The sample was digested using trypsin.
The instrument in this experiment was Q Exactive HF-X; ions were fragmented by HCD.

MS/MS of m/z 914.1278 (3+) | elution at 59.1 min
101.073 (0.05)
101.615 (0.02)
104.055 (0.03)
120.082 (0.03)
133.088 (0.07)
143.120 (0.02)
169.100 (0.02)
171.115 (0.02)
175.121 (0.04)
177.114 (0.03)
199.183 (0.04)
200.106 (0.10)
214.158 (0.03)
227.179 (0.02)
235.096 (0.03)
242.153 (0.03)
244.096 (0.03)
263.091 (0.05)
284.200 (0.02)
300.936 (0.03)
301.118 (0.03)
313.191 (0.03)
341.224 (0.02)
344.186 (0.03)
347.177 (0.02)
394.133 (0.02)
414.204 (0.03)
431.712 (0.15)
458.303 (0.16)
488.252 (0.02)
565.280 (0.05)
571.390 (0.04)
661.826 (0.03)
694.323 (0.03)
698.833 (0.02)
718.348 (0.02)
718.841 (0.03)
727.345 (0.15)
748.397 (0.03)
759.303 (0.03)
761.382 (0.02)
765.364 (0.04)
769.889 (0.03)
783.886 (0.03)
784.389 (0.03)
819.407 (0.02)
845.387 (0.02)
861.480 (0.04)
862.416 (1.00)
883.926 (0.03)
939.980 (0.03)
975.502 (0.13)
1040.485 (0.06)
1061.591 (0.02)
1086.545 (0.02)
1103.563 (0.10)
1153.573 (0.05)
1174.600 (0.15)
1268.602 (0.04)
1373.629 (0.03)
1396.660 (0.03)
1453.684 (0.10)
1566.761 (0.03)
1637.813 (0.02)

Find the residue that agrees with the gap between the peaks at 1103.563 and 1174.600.
The separation is 71.037, consistent with alanine (A) at residue mass 71.037.

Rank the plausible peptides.
1. MMMIDHPAILDQGIAQIPAEFNER (high, 99%)

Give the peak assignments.
101.073,Imm-Q
104.055,Imm-M
120.082,Imm-F
143.120,int(GI-28)
169.100,int(PA)
171.115,int(GI)
175.121,y1
199.183,int(IL-28)
200.106,int(AQ)
214.158,int(QI-28)
227.179,int(IL)
235.096,a2
242.153,int(QI)
244.096,int(DQ)
263.091,b2
301.118,int(DQG)
313.191,int(IAQ)
394.133,b3
414.204,int(LDQG)
431.712,y7(2+)
488.252,y8(2+)
565.280,y4
694.323,y5
698.833,b12(2+)
727.345,b13(2+)
759.303,b6
765.364,y6
783.886,b14(2+)
784.389,b14(2+) isotope
819.407,b15(2+)
845.387,y7-17
862.416,y7
939.980,b17(2+)
975.502,y8
1040.485,b9
1086.545,y9-17
1103.563,y9
1153.573,b10
1174.600,y10
1268.602,b11
1396.660,b12
1453.684,b13
1566.761,b14
1637.813,b15

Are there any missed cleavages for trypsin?
None were missed.

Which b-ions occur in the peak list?
b2, b3, b6, b9, b10, b11, b12, b13, b14, b15 and b17.

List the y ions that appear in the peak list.
y1, y4, y5, y6, y7, y8, y9 and y10.